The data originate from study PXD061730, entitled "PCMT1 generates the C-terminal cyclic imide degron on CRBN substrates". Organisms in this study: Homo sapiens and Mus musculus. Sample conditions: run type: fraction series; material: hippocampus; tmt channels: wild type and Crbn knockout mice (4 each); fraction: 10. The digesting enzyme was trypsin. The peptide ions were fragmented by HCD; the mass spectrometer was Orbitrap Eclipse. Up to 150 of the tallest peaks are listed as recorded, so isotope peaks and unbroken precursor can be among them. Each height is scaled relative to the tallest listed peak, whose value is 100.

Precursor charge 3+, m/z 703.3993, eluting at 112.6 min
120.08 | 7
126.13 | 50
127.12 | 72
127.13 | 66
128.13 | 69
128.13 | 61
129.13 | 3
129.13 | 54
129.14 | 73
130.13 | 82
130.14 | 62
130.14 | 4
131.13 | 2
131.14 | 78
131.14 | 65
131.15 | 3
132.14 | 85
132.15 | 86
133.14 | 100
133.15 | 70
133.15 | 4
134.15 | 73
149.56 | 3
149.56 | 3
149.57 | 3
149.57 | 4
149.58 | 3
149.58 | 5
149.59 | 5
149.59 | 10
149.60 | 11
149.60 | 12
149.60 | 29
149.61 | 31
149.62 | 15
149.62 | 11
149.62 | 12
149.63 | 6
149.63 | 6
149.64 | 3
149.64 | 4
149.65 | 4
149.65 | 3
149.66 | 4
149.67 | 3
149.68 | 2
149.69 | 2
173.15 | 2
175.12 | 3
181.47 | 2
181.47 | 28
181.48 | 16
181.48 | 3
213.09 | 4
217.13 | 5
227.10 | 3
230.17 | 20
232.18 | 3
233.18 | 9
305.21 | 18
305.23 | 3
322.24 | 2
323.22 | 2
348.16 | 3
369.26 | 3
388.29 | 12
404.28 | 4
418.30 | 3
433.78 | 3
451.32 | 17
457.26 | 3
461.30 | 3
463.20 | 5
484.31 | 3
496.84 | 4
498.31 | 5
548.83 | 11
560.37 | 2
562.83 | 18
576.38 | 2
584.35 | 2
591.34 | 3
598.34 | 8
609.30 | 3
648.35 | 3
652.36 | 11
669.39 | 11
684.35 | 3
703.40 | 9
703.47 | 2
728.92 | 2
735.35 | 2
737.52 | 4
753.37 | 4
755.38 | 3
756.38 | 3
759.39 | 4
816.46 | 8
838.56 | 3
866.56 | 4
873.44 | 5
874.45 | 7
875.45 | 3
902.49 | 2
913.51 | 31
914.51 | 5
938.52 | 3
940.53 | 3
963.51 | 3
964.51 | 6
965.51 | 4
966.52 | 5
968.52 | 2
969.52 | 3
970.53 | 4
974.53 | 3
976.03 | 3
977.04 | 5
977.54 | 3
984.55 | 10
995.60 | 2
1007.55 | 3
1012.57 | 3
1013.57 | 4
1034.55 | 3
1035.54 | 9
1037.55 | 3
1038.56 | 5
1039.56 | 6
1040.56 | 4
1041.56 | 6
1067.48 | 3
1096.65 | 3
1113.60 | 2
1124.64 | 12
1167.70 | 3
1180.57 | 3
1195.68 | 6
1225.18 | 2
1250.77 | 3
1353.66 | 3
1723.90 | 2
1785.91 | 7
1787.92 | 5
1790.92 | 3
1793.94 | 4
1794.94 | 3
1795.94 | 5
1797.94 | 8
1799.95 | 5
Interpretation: [TMTpro]-K[TMTpro]EEEAPFW[Dioxidation]K[TMTpro] - good
Formula: C79[13C]21H153N15[15N]6O27
Theoretical neutral mass: 2107.1771 Da
Share of listed intensity explained: 71%
Protein match: Uncharacterized protein C1orf198 homolog (Q8C3W1)
Residues: 185-193
Organism: Mus musculus
Order taken from the database: none
Assigned peaks: {"120.08": "imm. F", "126.13": "reporter", "127.12": "reporter", "127.13": "reporter", "128.13": "reporter", "128.13": "reporter", "129.13": "reporter", "129.13": "reporter", "129.14": "reporter", "130.13": "reporter", "130.14": "reporter", "130.14": "reporter", "131.13": "reporter", "131.14": "reporter", "131.14": "reporter", "131.15": "reporter", "132.14": "reporter", "132.15": "reporter", "133.14": "reporter", "133.15": "reporter", "133.15": "reporter", "134.15": "reporter", "305.21": "tag ion", "369.26": "b1++", "433.78": "b2++", "451.32": "y1", "457.26": "y4++", "463.20": "int. PFW[Dioxidation]", "498.31": "b3++", "562.83": "b4++", "598.34": "b5++", "652.36": "y2-NH3", "669.39": "y2", "703.40": "p+++", "737.52": "b1", "816.46": "y3", "838.56": "a2", "866.56": "b2", "913.51": "y4", "914.51": "y4 13C", "984.55": "y5", "995.60": "b3", "1096.65": "a4", "1113.60": "y6", "1124.64": "b4", "1195.68": "b5", "1353.66": "y8-H2O"}